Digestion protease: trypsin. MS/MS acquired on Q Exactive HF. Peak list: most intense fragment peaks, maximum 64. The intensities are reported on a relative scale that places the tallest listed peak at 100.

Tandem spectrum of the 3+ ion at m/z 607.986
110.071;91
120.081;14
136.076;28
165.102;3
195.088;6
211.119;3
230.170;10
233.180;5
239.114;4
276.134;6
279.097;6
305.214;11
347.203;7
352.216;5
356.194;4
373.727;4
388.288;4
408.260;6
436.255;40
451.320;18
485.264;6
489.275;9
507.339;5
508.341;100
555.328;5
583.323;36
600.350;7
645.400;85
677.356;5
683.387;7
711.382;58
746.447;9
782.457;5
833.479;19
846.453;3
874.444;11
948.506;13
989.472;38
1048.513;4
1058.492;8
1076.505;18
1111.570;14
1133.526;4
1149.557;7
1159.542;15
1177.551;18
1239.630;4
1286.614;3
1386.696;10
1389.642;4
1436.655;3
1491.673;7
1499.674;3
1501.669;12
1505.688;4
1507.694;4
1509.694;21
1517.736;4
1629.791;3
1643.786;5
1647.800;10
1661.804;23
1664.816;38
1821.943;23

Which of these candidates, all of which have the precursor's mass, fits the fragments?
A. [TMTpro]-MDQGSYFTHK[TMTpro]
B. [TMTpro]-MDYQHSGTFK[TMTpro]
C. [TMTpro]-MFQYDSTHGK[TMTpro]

C - [TMTpro]-MFQYDSTHGK[TMTpro]. Match counts for b and y ions: 4 for A, 3 for B and 17 for C.

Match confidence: 99%
What each peak is: imm. H 110.071, imm. F 120.081, imm. Y 136.076, HG internal 195.088, TH-CO internal 211.119, TH internal 239.114, FQ internal 276.134, YD internal 279.097, whole tag 305.214, y4++ 373.727, a1 408.260, b1 436.255, y1 451.320, y2 508.341, a2 555.328, b2 583.323, y3 645.400, a3 683.387, b3 711.382, y4 746.447, y5 833.479, a4 846.453, b4 874.444, y6 948.506, b5 989.472, a6 1048.513, b6-H2O 1058.492, b6 1076.505, y7 1111.570, a7 1149.557, b7-H2O 1159.542, b7 1177.551, y8 1239.630, y9 1386.696, precursor 1821.943